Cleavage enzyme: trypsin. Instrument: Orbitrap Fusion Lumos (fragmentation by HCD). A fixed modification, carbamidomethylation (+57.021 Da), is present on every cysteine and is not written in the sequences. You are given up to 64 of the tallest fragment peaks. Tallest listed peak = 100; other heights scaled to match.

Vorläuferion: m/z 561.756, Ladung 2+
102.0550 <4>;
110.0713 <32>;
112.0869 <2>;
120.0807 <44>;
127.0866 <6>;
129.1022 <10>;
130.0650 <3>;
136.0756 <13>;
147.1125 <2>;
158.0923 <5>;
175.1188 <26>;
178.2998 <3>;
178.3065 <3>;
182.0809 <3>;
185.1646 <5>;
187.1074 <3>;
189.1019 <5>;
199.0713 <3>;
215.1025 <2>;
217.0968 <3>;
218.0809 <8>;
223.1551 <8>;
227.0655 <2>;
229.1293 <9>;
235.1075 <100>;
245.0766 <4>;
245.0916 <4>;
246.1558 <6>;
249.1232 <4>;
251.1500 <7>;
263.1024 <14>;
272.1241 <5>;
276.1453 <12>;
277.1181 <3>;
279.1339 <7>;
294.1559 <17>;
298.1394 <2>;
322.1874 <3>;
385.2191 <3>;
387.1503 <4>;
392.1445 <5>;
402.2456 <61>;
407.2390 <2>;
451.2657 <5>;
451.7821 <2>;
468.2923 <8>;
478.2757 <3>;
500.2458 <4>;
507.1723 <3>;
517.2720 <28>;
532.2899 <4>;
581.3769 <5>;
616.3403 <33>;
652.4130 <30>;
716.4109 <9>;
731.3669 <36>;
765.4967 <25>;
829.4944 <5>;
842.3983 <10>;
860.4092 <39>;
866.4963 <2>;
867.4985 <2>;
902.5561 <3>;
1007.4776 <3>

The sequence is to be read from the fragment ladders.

The precursor sits at m/z 561.756 with charge 2+, so the neutral mass is 1121.497 Da.

Stepping through the y ions from the C-terminus, beginning from water plus a proton (19.018):
y1 175.1188: +156.1010 = R
y2 246.1558: +71.0370 = A
y 402.2456: +156.0898 = a gap, perhaps R, or G + V
y 517.2720: +115.0264 = D
y 616.3403: +99.0683 = V
y 731.3669: +115.0266 = D
y 860.4092: +129.0423 = E
y 1007.4776: +147.0684 = F
Between the last y ion and the whole peptide (MH+): 115.03 = possibly D

Here is the b series, read from the N-terminus and starting from a proton (1.007):
b2 263.1024: +262.0951 = a gap, perhaps D + F, or M + M
b3 392.1445: +129.0421 = E
b4 507.1723: +115.0278 = D

These singly charged ions give only part of the sequence: {115.03}FEDVD{156.0898}AR.

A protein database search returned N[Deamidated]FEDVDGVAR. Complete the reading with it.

The gap of 115.03 is N[Deamidated], calculated 115.027.
The gap of 156.0898 is GV, calculated 156.090.
Total: 1121.499 Da calculated, 1121.497 Da from the precursor.

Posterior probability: 0.99
Peak assignments:
102.0550,immonium E
112.0869,immonium R-NH3
120.0807,immonium F
158.0923,y(1)-NH3
175.1188,y(1)
187.1074,int DV-CO
215.1025,int DV
227.0655,int ED-H2O
229.1293,y(2)-NH3
235.1075,a(2)
245.0766,int ED
245.0916,b(2)-H2O
246.1558,y(2)
249.1232,int FE-CO
263.1024,b(2)
272.1241,int VDG
277.1181,int FE
385.2191,y(4)-NH3
387.1503,int DVDG
392.1445,b(3)
402.2456,y(4)
500.2458,y(5)-NH3
507.1723,b(4)
517.2720,y(5)
616.3403,y(6)
731.3669,y(7)
842.3983,y(8)-H2O
860.4092,y(8)
1007.4776,y(9)